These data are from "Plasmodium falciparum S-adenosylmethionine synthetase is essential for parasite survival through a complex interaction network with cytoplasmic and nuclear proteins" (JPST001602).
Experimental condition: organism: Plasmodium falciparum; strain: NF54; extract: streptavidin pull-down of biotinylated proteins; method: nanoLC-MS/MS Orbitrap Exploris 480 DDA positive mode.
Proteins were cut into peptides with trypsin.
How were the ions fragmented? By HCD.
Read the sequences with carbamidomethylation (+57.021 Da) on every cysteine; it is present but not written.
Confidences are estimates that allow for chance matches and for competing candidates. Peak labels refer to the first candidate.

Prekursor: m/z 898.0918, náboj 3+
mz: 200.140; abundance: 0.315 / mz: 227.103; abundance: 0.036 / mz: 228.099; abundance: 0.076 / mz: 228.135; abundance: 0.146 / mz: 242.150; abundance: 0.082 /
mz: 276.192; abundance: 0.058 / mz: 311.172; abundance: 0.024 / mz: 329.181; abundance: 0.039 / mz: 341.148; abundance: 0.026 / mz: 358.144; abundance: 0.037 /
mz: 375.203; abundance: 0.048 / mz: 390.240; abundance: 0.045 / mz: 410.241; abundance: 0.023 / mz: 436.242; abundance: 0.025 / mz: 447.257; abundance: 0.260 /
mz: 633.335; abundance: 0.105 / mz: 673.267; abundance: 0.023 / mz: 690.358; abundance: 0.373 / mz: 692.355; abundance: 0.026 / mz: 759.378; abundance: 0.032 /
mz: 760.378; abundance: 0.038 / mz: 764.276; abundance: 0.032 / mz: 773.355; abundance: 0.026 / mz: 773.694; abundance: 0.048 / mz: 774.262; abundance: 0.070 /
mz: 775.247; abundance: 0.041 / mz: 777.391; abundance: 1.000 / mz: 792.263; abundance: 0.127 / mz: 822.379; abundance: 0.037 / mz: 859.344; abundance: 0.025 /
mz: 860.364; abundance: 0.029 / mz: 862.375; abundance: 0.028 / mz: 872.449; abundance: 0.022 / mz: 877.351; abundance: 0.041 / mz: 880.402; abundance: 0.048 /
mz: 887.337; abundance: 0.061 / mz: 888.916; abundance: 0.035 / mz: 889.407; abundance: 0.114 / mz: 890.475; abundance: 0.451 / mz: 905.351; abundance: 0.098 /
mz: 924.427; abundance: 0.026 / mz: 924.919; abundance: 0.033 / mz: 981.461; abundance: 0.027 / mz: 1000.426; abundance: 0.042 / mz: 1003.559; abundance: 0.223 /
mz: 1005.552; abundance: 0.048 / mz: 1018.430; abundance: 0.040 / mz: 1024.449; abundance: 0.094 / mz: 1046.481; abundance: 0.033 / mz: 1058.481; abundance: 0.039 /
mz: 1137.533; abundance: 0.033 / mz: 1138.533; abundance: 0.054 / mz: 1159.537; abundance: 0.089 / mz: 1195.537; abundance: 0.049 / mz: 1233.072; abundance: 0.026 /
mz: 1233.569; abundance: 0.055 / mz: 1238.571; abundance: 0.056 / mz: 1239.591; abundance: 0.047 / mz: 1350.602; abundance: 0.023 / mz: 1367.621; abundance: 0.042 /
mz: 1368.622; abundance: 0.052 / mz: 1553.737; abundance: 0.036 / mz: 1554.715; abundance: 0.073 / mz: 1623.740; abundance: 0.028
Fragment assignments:
200.140  a2
228.135  b2
375.203  b3
436.242  y4
773.355  y20 3+
773.694  y20 3+ iso1
822.379  y21 3+
924.427  y16 2+
1046.481  y18 2+
1058.481  y9
1138.533  b10-H2O
1159.537  y20 2+
1195.537  y10
1233.072  y21 2+
1233.569  y21 2+ iso1
1367.621  b12-NH3
1368.622  b12-NH3 iso1
1623.740  y14
Best hit: NIFPEMISHSNNIHTNFEMTSTK (90%)
Mods: none
Calculated monoisotopic mass: 2691.2421 Da
Matched intensity: 21%
Bond coverage: 8 of 22
Observed mass: 2691.254 Da
Residues whose order the peaks leave open: N1-I2, P4-E5, M6-I7, S8-H9, S10-I13, T15-M19, T20-K23